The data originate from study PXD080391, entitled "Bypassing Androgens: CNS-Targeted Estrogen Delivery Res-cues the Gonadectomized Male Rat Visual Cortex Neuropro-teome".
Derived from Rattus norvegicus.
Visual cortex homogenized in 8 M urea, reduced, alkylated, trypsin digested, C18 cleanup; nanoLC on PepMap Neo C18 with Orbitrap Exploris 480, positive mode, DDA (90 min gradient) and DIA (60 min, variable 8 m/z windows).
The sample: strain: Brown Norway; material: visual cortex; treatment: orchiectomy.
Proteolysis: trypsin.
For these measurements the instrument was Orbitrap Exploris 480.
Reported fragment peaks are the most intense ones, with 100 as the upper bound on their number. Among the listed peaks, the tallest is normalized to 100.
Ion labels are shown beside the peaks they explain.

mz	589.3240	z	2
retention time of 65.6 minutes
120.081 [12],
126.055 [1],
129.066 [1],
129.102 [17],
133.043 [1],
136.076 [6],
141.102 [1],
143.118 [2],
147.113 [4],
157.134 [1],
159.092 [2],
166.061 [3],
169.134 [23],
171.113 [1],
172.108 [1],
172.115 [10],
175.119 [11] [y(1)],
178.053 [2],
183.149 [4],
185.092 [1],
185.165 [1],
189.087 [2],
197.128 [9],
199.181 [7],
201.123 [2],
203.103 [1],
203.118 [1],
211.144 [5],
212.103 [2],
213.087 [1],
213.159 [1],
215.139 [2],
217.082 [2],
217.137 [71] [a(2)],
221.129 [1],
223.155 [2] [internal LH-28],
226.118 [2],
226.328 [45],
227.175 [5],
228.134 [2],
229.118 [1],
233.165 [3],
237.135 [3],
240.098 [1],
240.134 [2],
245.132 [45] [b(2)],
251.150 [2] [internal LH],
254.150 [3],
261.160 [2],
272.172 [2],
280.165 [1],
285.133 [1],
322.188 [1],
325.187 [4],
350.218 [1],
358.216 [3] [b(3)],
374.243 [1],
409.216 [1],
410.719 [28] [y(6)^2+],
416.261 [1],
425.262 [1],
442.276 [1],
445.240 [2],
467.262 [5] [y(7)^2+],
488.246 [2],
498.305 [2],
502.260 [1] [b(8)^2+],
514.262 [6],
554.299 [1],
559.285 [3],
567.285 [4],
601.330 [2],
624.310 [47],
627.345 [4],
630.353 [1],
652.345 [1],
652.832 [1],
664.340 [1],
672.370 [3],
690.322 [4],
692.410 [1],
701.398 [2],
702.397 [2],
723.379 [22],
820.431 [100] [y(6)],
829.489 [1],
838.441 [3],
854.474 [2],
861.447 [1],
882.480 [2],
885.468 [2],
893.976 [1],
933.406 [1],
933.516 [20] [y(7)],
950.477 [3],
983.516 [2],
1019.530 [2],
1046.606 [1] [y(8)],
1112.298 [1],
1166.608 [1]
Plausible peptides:
* MLLHQRSHR [moderate]
Observed mass: 1176.633 Da
Apparently also in the isolation window: IIFLMGGPGSGK (2+), giving 147.11 (y(1)), 227.18 (b(2)), 374.24 (b(3)), 445.24 (y(5)), 559.29 (y(7)), 690.32 (y(8)), 950.48 (y(10))